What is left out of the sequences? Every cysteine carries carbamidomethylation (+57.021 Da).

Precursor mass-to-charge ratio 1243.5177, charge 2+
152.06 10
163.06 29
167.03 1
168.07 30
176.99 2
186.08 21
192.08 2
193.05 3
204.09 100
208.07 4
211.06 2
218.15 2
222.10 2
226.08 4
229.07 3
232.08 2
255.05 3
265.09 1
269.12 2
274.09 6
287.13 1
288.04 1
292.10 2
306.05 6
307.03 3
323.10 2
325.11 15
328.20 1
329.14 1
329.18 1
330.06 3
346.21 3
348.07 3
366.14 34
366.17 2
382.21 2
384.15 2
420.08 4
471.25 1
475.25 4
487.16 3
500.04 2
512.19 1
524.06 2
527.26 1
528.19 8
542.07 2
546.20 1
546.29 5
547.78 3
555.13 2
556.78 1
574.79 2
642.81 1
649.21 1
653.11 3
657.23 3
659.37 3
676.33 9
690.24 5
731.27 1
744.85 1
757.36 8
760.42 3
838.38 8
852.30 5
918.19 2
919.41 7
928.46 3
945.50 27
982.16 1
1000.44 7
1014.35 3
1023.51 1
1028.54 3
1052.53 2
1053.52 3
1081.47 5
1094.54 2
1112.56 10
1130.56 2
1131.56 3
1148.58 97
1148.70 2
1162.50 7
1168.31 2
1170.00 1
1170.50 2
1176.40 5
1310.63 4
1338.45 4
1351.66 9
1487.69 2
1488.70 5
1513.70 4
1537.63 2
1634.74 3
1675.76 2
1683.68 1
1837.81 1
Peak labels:
| m/z | ion |
|---|---|
| 168.07 | oxonium HexNAc-2H2O |
| 186.08 | oxonium HexNAc-H2O |
| 204.09 | oxonium HexNAc |
| 218.15 | y2 |
| 269.12 | b3-H2O |
| 287.13 | b3 |
| 328.20 | y3-H2O |
| 329.14 | AEQ internal |
| 329.18 | y3-NH3 |
| 346.21 | y3 |
| 366.14 | oxonium HexHexNAc |
| 382.21 | b4-H2O |
| 471.25 | b5 |
| 475.25 | y4 |
| 528.19 | oxonium Hex2HexNAc |
| 546.29 | y5 |
| 574.79 | Y1(2+) |
| 659.37 | y6 |
| 676.33 | Y2(2+) |
| 757.36 | Y3(2+) |
| 760.42 | y7 |
| 838.38 | Y4(2+) |
| 919.41 | Y5(2+) |
| 945.50 | Y0 |
| 1148.58 | Y1 |
| 1351.66 | Y2 |
| 1513.70 | Y3 |
| 1675.76 | Y4 |
| 1837.81 | Y5 |
Best hit: NATLAEQAK with an N-glycan of about 1541 Da, composition not settled (confidence 90%)
Precursor neutral mass: 2485.021 Da

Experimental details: Cleaved with trypsin. The peptide ions were fragmented by HCD.